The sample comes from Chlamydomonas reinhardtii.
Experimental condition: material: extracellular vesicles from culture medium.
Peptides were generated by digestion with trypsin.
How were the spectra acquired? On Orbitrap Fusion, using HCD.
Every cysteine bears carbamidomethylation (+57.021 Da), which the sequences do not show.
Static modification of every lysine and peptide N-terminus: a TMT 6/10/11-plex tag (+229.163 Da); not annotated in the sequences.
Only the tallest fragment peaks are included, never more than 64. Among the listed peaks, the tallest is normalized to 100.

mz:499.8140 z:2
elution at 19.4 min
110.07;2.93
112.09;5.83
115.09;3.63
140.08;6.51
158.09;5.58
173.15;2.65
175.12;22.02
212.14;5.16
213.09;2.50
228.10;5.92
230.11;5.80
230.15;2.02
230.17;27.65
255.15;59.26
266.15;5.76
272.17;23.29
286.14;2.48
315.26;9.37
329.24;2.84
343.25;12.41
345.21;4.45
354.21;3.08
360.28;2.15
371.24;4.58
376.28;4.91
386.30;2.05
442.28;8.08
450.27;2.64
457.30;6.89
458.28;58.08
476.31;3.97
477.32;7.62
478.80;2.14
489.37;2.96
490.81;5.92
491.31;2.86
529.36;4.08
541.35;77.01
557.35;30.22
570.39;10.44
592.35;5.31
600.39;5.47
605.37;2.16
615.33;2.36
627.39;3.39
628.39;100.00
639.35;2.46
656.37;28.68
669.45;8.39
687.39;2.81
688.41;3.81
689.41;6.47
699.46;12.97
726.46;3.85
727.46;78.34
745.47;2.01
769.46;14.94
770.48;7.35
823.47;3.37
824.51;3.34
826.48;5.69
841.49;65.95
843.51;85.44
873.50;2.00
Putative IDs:
- LDVAVPR - near certain, 99%
Chemical formula: C42[13C]4H80N11[15N]O12
Calculated monoisotopic mass: 997.6123 Da
Precursor error: +1.1 ppm
Matched intensity: 65%
Bond coverage: 6 of 6
Observed mass: 997.613 Da
Matched peaks:
110.07;2.93 ?
112.09;5.83 immonium R-NH3
115.09;3.63 ?
140.08;6.51 ?
158.09;5.58 y1-NH3
173.15;2.65 ?
175.12;22.02 y1
212.14;5.16 ?
213.09;2.50 ?
228.10;5.92 ?
230.11;5.80 ?
230.15;2.02 ?
230.17;27.65 whole tag
255.15;59.26 y2-NH3
266.15;5.76 ?
272.17;23.29 y2
286.14;2.48 internal-DVA
315.26;9.37 a1
329.24;2.84 ?
343.25;12.41 b1
345.21;4.45 ?
354.21;3.08 y3-NH3
360.28;2.15 ?
371.24;4.58 y3
376.28;4.91 ?
386.30;2.05 ?
442.28;8.08 y4
450.27;2.64 ?
457.30;6.89 ?
458.28;58.08 b2
476.31;3.97 ?
477.32;7.62 ?
478.80;2.14 ?
489.37;2.96 ?
490.81;5.92 precursor-H2O²⁺
491.31;2.86 precursor-NH3²⁺
529.36;4.08 a3
541.35;77.01 y5
557.35;30.22 b3
570.39;10.44 ?
592.35;5.31 ?
600.39;5.47 a4
605.37;2.16 ?
615.33;2.36 ?
627.39;3.39 ?
628.39;100.00 b4
639.35;2.46 y6-NH3
656.37;28.68 y6
669.45;8.39 ?
687.39;2.81 ?
688.41;3.81 ?
689.41;6.47 ?
699.46;12.97 a5
726.46;3.85 ?
727.46;78.34 b5
745.47;2.01 ?
769.46;14.94 ?
770.48;7.35 ?
823.47;3.37 ?
824.51;3.34 b6
826.48;5.69 ?
841.49;65.95 ?
843.51;85.44 ?
873.50;2.00 ?